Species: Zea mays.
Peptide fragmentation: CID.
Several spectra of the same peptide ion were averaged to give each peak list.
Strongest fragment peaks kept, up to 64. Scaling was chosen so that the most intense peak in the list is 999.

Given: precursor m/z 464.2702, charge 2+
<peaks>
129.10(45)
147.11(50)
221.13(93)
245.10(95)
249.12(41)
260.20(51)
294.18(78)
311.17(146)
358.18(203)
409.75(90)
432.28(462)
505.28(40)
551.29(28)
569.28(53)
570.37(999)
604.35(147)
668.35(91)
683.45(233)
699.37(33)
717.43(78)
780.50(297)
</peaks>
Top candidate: M(+15.99)PLPNVIK
Reliability: near certain, 99%
Calculated mass: 926.5259 Da
Backbone bonds with an ion: 6 of 7
Stretches of unproven order: P4-N5
Fragment annotation: 129.10 is y1-H2O+ | 147.11 is y1+ | 245.10 is b2+ | 260.20 is y2+ | 294.18 is b3-CH4SO+ | 311.17 is internal PNV | 358.18 is b3+ | 432.28 is precursor-CH4SO++ | 505.28 is b5-CH4SO+ | 569.28 is b5+ | 570.37 is y5+ | 604.35 is b6-CH4SO+ | 668.35 is b6+ | 683.45 is y6+ | 717.43 is b7-CH4SO+ | 780.50 is y7+